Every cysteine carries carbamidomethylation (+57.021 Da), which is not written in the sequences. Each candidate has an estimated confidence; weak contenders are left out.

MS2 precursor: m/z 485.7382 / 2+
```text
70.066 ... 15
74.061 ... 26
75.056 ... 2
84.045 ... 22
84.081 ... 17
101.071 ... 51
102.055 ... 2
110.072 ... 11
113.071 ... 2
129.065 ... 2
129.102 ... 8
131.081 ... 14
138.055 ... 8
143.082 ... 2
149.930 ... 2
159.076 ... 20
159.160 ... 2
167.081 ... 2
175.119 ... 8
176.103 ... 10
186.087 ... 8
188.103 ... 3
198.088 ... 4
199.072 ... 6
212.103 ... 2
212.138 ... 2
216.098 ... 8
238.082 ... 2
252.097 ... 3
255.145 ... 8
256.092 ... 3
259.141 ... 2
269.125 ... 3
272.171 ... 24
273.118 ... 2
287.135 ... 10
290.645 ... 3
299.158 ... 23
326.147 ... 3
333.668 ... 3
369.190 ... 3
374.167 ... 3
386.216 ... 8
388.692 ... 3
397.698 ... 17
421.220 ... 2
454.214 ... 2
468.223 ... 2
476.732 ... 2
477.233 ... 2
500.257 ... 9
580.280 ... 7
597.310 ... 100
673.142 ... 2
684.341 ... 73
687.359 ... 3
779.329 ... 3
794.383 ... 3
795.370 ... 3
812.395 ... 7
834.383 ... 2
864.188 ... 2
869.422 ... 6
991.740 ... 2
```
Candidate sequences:
- TGQSPNNPR | firm, 99%
Modified residues: none
Theoretical neutral mass: 969.4628 Da
Mass error: -1.0 ppm
Explained intensity: 83%
Bond coverage: 8 of 8
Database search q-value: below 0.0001
Source protein: DUOX (MEDL_49122, A0A8S3TSJ0)
Location: 152-160
Species: Mytilus edulis
Observed mass: 969.462 Da
Explained peaks:
```text
70.066 ... 15 "imm(P)"
74.061 ... 26 "a1"
75.056 ... 2 "n/a"
84.045 ... 22 "imm(Q-NH3)"
84.081 ... 17 "n/a"
101.071 ... 51 "imm(Q)"
102.055 ... 2 "n/a"
110.072 ... 11 "n/a"
113.071 ... 2 "n/a"
129.065 ... 2 "n/a"
129.102 ... 8 "n/a"
131.081 ... 14 "a2"
138.055 ... 8 "n/a"
143.082 ... 2 "n/a"
149.930 ... 2 "n/a"
159.076 ... 20 "b2"
159.160 ... 2 "n/a"
167.081 ... 2 "n/a"
175.119 ... 8 "y1"
176.103 ... 10 "n/a"
186.087 ... 8 "internal GQ"
188.103 ... 3 "internal QS-CO"
198.088 ... 4 "internal QS-H2O"
199.072 ... 6 "n/a"
212.103 ... 2 "internal PN"
212.138 ... 2 "n/a"
216.098 ... 8 "internal QS"
238.082 ... 2 "n/a"
252.097 ... 3 "n/a"
255.145 ... 8 "y2-NH3"
256.092 ... 3 "n/a"
259.141 ... 2 "a3"
269.125 ... 3 "b3-H2O"
272.171 ... 24 "y2"
273.118 ... 2 "internal GQS"
287.135 ... 10 "b3"
290.645 ... 3 "y5-NH3++"
299.158 ... 23 "y5++"
326.147 ... 3 "internal PNN"
333.668 ... 3 "y6-H2O++"
369.190 ... 3 "y3-NH3"
374.167 ... 3 "b4"
386.216 ... 8 "y3"
388.692 ... 3 "n/a"
397.698 ... 17 "y7-H2O++"
421.220 ... 2 "n/a"
454.214 ... 2 "n/a"
468.223 ... 2 "n/a"
476.732 ... 2 "p-H2O++"
477.233 ... 2 "p-H2O++ 13C"
500.257 ... 9 "y4"
580.280 ... 7 "y5-NH3"
597.310 ... 100 "y5"
673.142 ... 2 "n/a"
684.341 ... 73 "y6"
687.359 ... 3 "n/a"
779.329 ... 3 "b8-NH3"
794.383 ... 3 "y7-H2O"
795.370 ... 3 "y7-NH3"
812.395 ... 7 "y7"
834.383 ... 2 "n/a"
864.188 ... 2 "n/a"
869.422 ... 6 "y8"
991.740 ... 2 "n/a"
```

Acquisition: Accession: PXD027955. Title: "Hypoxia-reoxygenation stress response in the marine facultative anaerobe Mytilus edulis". Source species: Mytilus edulis. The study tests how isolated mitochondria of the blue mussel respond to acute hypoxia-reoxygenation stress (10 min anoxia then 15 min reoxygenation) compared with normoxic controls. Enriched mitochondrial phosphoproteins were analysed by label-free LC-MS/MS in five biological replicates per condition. Experimental condition: material: digestive gland mitochondria; extract: phosphoprotein enrichment; treatment: hypoxia-reoxygenation (10 min anoxia, 15 min reoxygenation). Peptides were generated by digestion with trypsin. Run on Q Exactive.